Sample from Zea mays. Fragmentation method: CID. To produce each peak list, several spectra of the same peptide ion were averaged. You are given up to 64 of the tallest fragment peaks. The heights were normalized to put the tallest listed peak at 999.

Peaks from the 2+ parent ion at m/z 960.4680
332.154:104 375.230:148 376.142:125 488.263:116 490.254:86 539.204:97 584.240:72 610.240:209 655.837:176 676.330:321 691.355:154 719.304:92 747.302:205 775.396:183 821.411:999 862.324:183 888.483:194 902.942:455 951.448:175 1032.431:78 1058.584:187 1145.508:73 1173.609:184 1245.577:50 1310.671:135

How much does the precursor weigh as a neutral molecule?
The calculation (m/z − 1.00728) × 2 returns 1918.921 Da.

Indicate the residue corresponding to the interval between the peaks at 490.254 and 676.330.
Difference 186.076, in line with tryptophan (W) (residue mass 186.079).

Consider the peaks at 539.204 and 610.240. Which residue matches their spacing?
The observed gap, 71.036, agrees with the residue mass of alanine (A), 71.037.

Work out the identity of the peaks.
375.230 -> y3 +SIR; 490.254 -> y4 +D; 676.330 -> y5 +W; 775.396 -> y6 +V; 888.483 -> y7 +L; 1058.584 -> y9 +GL; 1173.609 -> y10 +D; 1310.671 -> y11 +H; 655.837 -> y11 2+; 691.355 -> y12 2+ +A; 821.411 -> y14 2+ +PY; 902.942 -> y15 2+ +Y; 376.142 -> b3 +DYP; 539.204 -> b4 +Y; 610.240 -> b5 +A; 747.302 -> b6 +H; 862.324 -> b7 +D; 1032.431 -> b9 +GL; 1145.508 -> b10 +L; 719.304 -> a6; 951.448 -> parent-H2O 2+; 332.154 -> internal PYA; 584.240 -> internal PYAHD

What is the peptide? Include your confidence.
DYPYAHDGLLVWDSIR (0.99)